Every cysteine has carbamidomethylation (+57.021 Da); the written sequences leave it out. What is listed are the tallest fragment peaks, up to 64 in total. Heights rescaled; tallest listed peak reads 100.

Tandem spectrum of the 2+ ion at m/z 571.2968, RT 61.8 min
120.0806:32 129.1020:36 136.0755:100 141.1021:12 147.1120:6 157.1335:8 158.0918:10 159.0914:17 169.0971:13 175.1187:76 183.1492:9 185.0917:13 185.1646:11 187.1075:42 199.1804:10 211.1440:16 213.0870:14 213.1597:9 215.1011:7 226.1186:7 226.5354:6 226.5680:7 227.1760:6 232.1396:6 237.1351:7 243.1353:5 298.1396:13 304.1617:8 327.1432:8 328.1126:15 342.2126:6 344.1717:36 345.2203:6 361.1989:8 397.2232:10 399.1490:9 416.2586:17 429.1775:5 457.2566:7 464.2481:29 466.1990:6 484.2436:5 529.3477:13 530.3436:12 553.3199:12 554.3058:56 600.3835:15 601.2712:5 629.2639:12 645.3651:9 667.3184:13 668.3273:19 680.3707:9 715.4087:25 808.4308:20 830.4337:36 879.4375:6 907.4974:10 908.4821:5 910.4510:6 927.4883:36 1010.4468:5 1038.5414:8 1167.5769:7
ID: DVPDDALALGR
Est. probability: 99%
Next best: none close
Formula: C48H80N14O18
Explained intensity: 34%
Cleavages seen: 9 of 10
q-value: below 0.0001
Observed mass: 1140.579 Da
Peptide ends: one end was not made by the enzyme
Order not fixed by the main ion series: D1-V2
Assignments:
120.0806 32 unassigned
129.1020 36 unassigned
136.0755 100 unassigned
141.1021 12 unassigned
147.1120 6 unassigned
157.1335 8 unassigned
158.0918 10 y1-NH3
159.0914 17 unassigned
169.0971 13 unassigned
175.1187 76 y1
183.1492 9 unassigned
185.0917 13 unassigned
185.1646 11 unassigned
187.1075 42 a2
199.1804 10 unassigned
211.1440 16 unassigned
213.0870 14 unassigned
213.1597 9 unassigned
215.1011 7 b2
226.1186 7 unassigned
226.5354 6 unassigned
226.5680 7 unassigned
227.1760 6 unassigned
232.1396 6 y2
237.1351 7 unassigned
243.1353 5 unassigned
298.1396 13 unassigned
304.1617 8 unassigned
327.1432 8 unassigned
328.1126 15 int(PDD)
342.2126 6 unassigned
344.1717 36 unassigned
345.2203 6 y3
361.1989 8 unassigned
397.2232 10 unassigned
399.1490 9 int(PDDA)
416.2586 17 y4
429.1775 5 unassigned
457.2566 7 unassigned
464.2481 29 y9++
466.1990 6 unassigned
484.2436 5 unassigned
529.3477 13 y5
530.3436 12 unassigned
553.3199 12 unassigned
554.3058 56 unassigned
600.3835 15 y6
601.2712 5 unassigned
629.2639 12 unassigned
645.3651 9 unassigned
667.3184 13 unassigned
668.3273 19 unassigned
680.3707 9 unassigned
715.4087 25 y7
808.4308 20 unassigned
830.4337 36 y8
879.4375 6 unassigned
907.4974 10 unassigned
908.4821 5 unassigned
910.4510 6 b9
927.4883 36 y9
1010.4468 5 unassigned
1038.5414 8 unassigned
1167.5769 7 unassigned

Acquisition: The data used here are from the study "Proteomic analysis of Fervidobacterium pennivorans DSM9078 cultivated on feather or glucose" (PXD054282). Sample: Fervidobacterium pennivorans DSM 9078. Conditions of this sample: strain: DSM 9078; genome: CP003260. Cleaved with trypsin. Run on Orbitrap Exploris 480.